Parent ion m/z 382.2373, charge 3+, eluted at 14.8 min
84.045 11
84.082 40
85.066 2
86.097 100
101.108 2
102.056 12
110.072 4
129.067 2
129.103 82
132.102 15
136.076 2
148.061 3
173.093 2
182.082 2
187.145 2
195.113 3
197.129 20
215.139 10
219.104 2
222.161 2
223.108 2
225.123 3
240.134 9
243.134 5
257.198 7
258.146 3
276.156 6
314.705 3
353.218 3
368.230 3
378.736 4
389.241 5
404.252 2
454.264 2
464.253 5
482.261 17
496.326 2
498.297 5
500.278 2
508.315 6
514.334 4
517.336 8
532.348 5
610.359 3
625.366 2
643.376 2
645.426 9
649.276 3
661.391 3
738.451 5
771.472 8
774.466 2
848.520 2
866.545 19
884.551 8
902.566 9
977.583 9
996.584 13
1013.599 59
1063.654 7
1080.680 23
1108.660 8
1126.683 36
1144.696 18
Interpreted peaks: {"148.061": "y1 +E", "276.156": "y2 +K", "389.241": "y3 +I", "517.336": "y4 +K", "645.426": "y5 +K", "774.466": "y6 +E", "902.566": "y7 +K", "243.134": "b2 +EL", "500.278": "b4 +KE", "378.736": "b6^2+ +KK", "258.146": "y2-18", "314.705": "y5-17^2+", "884.551": "y7-18", "225.123": "b2-18", "353.218": "b3-18", "482.261": "b4-18", "610.359": "b5-18", "738.451": "b6-18", "102.056": "a1", "215.139": "a2", "1144.696": "p", "514.334": "internal KEKK", "84.045": "Imm-E-18", "84.082": "Imm-K-17", "86.097": "Imm-L/I", "101.108": "Imm-K"}
Top hit: ELKEKKIKE, possible; alternatively ELKEKKKEL, unlikely
Different peptides fit this precursor.
Measured neutral mass: 1143.690 Da

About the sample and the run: Sample: Homo sapiens. The sample: extract: MHC class I immunoprecipitated peptides. The samples were not digested with a protease. Run on orbitrap.